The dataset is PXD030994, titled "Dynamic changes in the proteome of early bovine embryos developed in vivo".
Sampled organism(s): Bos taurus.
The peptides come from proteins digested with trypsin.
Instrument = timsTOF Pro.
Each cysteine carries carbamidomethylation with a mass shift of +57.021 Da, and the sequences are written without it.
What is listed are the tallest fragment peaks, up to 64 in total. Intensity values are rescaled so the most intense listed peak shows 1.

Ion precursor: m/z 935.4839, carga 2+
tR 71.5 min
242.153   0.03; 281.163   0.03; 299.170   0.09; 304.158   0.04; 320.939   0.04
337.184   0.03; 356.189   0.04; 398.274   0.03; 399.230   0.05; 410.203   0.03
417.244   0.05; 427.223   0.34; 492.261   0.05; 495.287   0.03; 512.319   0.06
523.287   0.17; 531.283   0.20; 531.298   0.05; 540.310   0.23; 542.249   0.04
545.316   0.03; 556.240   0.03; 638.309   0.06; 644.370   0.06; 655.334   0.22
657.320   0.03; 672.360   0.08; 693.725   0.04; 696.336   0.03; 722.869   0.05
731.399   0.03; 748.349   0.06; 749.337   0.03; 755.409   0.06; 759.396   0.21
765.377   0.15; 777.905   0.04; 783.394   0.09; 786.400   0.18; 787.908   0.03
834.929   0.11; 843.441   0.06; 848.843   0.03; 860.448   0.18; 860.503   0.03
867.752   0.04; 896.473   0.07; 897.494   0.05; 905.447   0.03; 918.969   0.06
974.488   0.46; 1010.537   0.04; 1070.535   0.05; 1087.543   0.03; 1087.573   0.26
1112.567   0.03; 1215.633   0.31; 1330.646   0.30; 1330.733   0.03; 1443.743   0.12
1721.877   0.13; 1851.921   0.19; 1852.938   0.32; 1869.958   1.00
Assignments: y2 = 304.158, y3 = 417.244, y4 = 531.283, y5 = 644.370, y6 = 759.396, y7 = 860.448, y8 = 974.488, y9 = 1087.573, y10 = 1215.633, y11 = 1330.646, y12 = 1443.743, y13 2+ = 786.400, b3 = 299.170, b4 = 427.223, b5 = 540.310, b6 = 655.334, b7 = 783.394, b8 = 896.473, b9 = 1010.537, y3-H2O = 399.230, y9-NH3 = 1070.535, y11-NH3 2+ = 657.320, y13-NH3 2+ = 777.905, b3-H2O = 281.163, b4-NH3 = 410.203, b5-NH3 = 523.287, b6-NH3 = 638.309, b7-H2O = 765.377, a5 = 512.319, p = 1869.958, NLQ internal = 356.189
Putative peptide: ANLQIDQLNTDLNLER, 0.99
Formula: C78H132N24O29
Calculated mass: 1868.9592 Da
Matched intensity: 73%
Cleavages seen: 12 of 15
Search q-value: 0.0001
Order not fixed by the main ion series: A1-L3, E15-R16